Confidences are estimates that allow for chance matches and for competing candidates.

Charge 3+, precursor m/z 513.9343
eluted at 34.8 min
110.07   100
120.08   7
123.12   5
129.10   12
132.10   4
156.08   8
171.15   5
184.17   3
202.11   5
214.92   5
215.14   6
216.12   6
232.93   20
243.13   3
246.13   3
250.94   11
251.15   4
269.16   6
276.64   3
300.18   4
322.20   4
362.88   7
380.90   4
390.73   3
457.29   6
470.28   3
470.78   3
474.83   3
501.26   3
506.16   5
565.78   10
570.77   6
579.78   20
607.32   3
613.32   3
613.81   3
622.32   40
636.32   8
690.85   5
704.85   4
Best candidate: LENEDRRSASLHL
Estimated confidence: 90%
Chemical formula: C63H106N22O23
Monoisotopic mass: 1538.7801 Da
Error: +0.6 ppm
Matched intensity: 46%
Backbone bonds with an ion: 5 of 12
Source protein: Alpha-1-antitrypsin (SERPINA1, P01009)
Position in protein: 300-312
Species: Homo sapiens
Fragment matches:
110.07   100 (H immonium)
120.08   7 (unassigned)
123.12   5 (unassigned)
129.10   12 (unassigned)
132.10   4 (y1)
156.08   8 (unassigned)
171.15   5 (unassigned)
184.17   3 (unassigned)
202.11   5 (unassigned)
214.92   5 (unassigned)
215.14   6 (a2)
216.12   6 (unassigned)
232.93   20 (unassigned)
243.13   3 (b2)
246.13   3 (unassigned)
250.94   11 (unassigned)
251.15   4 (y2-H2O)
269.16   6 (y2)
276.64   3 (unassigned)
300.18   4 (unassigned)
322.20   4 (unassigned)
362.88   7 (unassigned)
380.90   4 (unassigned)
390.73   3 (unassigned)
457.29   6 (unassigned)
470.28   3 (y8²⁺)
470.78   3 (y8²⁺ M+1)
474.83   3 (unassigned)
501.26   3 (unassigned)
506.16   5 (unassigned)
565.78   10 (unassigned)
570.77   6 (b10-H2O²⁺)
579.78   20 (b10²⁺)
607.32   3 (unassigned)
613.32   3 (unassigned)
613.81   3 (unassigned)
622.32   40 (unassigned)
636.32   8 (b11²⁺)
690.85   5 (unassigned)
704.85   4 (b12²⁺)

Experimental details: The origin of the sample is Homo sapiens. Take into account that no protease digestion was applied to these peptides.